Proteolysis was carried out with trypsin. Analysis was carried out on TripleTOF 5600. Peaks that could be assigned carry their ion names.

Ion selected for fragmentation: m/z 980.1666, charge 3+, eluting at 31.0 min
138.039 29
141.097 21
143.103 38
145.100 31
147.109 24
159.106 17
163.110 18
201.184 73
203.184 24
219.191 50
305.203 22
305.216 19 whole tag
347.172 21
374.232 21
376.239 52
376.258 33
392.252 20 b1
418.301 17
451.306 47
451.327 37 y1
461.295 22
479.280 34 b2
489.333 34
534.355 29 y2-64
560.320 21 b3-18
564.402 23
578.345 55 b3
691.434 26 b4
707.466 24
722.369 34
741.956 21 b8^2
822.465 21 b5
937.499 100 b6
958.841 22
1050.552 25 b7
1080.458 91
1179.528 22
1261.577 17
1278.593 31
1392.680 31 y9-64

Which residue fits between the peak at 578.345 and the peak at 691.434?
Gap of 113.089 observed, consistent with residue mass 113.084 for leucine or isoleucine (L/I).

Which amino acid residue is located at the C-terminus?
It is lysine (K).

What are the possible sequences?
(+304.21)-SSVLMDIK(+304.21)PWDDETDM(+15.99)K(+304.21)
Assignment confidence: firm
Lower-ranked matches: -

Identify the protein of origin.
OCEL domain-containing protein (Ahy_A09g046317, A0A445BPG3), residues 2079 to 2095; number of other genes with the same peptide: 2.

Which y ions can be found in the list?
y1.

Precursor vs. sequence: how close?
The calculated m/z comes out at 980.1817, for an error of -15.4 ppm.

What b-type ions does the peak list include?
b1, b2, b3, b4, b5, b6, b7 and b8.